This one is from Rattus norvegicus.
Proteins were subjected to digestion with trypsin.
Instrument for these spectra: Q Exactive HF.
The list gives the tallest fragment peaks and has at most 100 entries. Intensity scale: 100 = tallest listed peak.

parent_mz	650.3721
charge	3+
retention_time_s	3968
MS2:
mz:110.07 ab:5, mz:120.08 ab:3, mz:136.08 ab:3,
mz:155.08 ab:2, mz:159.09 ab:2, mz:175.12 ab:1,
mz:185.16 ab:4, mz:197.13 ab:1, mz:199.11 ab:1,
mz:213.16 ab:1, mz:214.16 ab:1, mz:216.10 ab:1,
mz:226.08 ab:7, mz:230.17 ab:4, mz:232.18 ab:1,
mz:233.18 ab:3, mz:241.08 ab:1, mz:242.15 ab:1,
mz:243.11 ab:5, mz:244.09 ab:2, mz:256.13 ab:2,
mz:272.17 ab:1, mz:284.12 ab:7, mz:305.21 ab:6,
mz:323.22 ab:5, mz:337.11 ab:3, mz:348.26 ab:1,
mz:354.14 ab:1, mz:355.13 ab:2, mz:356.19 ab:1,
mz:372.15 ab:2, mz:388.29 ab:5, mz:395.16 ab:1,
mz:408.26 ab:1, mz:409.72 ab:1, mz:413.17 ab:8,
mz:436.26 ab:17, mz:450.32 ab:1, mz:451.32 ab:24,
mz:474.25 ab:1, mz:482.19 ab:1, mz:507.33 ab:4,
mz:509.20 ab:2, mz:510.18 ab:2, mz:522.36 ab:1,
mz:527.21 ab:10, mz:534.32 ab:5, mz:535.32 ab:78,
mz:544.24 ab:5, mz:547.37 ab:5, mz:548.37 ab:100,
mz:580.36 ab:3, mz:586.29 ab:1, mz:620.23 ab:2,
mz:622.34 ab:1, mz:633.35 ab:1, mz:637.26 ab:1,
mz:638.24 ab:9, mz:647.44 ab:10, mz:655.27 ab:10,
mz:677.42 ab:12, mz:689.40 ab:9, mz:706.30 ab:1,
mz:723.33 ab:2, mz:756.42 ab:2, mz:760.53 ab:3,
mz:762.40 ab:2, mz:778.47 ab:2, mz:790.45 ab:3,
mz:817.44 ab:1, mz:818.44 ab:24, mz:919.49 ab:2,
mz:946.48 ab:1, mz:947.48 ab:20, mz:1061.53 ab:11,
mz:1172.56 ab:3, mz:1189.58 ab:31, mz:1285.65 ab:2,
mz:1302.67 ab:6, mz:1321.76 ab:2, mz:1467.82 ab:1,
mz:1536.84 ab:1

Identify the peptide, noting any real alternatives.
[TMTpro]-MVPGEENQLVPK[TMTpro], probability 0.99

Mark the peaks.
  155.08 internal PG
  185.16 internal LV-CO
  197.13 internal VP
  213.16 internal LV
  214.16 internal QL-CO
  216.10 internal EN-CO
  226.08 internal EN-H2O
  242.15 internal QL
  243.11 internal NQ
  244.09 internal EN
  284.12 internal PGE
  305.21 tag ion
  354.14 internal ENQ-H2O
  356.19 internal NQL
  372.15 internal ENQ
  408.26 a1
  413.17 internal PGEE
  436.26 b1
  451.32 y1
  507.33 a2
  527.21 internal PGEEN
  535.32 b2
  548.37 y2
  647.44 y3
  655.27 internal PGEENQ
  689.40 b4
  760.53 y4
  790.45 a5
  818.44 b5
  919.49 a6
  947.48 b6
  1061.53 b7
  1172.56 b8-NH3
  1189.58 b8
  1285.65 b9-NH3
  1302.67 b9

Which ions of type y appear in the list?
y1, y2, y3 and y4.

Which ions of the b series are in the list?
b1, b2, b4, b5, b6, b7, b8 and b9.

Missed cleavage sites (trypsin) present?
No.